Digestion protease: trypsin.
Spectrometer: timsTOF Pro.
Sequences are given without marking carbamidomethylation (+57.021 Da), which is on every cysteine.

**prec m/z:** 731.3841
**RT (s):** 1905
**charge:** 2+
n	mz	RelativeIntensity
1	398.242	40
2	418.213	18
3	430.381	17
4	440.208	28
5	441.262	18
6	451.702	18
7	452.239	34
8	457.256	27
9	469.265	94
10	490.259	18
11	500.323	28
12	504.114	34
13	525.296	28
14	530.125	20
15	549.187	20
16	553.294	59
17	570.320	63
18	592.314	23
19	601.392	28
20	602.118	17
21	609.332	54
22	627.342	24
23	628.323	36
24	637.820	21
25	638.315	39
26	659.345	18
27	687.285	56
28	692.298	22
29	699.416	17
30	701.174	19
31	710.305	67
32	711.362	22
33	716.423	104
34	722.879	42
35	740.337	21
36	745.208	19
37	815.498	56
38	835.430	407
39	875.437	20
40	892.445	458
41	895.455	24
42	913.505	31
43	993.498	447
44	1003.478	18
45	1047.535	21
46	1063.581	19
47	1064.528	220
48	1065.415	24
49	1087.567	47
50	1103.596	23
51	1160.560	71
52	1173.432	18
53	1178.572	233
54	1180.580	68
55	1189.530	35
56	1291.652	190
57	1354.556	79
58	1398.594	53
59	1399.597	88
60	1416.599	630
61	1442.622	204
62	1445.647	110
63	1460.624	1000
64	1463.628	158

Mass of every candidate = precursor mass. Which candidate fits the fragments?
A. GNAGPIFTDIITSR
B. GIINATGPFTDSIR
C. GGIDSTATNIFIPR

B, sequence GIINATGPFTDSIR. Matched ions (b and y): 0 for A, 11 for B and 0 for C.

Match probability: 99%
Peaks accounted for:
mz,ion
398.242,b4
418.213,y7++
490.259,y4
553.294,b6-NH3
570.320,b6
609.332,b7-H2O
627.342,b7
637.820,y12-NH3++
722.879,parent-NH3++
835.430,y7
892.445,y8
993.498,y9
1064.528,y10
1160.560,y11-H2O
1178.572,y11
1291.652,y12